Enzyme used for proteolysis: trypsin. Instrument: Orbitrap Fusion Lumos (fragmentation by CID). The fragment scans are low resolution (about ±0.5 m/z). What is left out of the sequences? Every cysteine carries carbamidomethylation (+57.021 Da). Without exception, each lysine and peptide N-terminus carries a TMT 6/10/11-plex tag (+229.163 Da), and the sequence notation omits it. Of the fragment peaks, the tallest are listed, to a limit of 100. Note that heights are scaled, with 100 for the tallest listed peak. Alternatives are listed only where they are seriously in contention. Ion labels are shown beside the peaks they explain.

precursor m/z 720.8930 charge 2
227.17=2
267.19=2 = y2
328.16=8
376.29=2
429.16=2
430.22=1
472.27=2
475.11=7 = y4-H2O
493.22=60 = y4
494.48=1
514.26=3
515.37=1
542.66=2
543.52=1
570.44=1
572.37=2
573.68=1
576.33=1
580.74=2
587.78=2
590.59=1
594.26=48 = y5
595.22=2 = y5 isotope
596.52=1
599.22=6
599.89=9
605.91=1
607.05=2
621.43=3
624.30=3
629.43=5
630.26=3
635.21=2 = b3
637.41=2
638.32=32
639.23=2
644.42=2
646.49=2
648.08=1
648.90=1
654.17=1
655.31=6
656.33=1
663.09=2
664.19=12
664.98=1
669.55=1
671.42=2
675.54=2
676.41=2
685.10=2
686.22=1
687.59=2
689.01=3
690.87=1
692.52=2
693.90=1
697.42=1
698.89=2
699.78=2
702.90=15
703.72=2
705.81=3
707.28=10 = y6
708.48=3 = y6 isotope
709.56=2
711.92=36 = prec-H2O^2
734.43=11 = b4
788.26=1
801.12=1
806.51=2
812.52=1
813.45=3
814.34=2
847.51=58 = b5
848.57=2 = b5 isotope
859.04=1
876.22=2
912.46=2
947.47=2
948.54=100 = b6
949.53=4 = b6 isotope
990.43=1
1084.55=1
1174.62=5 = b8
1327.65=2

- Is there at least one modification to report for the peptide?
  Modifications to report: none.

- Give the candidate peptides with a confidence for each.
  EIYVITPETF
Confidence in the match: 99%